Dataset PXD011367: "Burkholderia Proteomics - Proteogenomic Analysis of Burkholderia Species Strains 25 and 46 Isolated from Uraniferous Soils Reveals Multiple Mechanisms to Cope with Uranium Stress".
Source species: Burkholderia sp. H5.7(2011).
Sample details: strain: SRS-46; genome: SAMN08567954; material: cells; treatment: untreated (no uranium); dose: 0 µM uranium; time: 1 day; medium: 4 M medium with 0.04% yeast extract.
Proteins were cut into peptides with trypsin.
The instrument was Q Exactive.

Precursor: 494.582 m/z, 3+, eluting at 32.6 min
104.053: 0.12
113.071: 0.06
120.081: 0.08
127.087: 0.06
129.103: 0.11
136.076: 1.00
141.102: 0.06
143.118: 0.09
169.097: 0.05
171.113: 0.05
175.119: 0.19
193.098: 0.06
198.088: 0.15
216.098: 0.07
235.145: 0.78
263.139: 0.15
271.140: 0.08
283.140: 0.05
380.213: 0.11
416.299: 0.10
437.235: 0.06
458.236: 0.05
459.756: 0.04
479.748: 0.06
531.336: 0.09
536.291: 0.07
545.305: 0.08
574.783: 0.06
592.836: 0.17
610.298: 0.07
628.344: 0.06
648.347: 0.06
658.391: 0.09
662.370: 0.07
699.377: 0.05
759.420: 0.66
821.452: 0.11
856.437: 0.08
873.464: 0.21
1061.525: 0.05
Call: YVASGMNPMDLKR (99%)
Calculated mass: 1480.7167 Da
Share of listed intensity explained: 72%
Precursor neutral mass: 1480.724 Da
Matched peaks:
mz,ion
175.119,y1
416.299,y3
662.370,y5
759.420,y6
380.213,y6 2+
873.464,y7
437.235,y7 2+
1061.525,y9
574.783,y10 2+
610.298,y11 2+
263.139,b2
856.437,y7-NH3
235.145,a2
143.118,int. VA-CO
171.113,int. VA
198.088,int. ASG-H2O
216.098,int. ASG
104.053,imm. M
136.076,imm. Y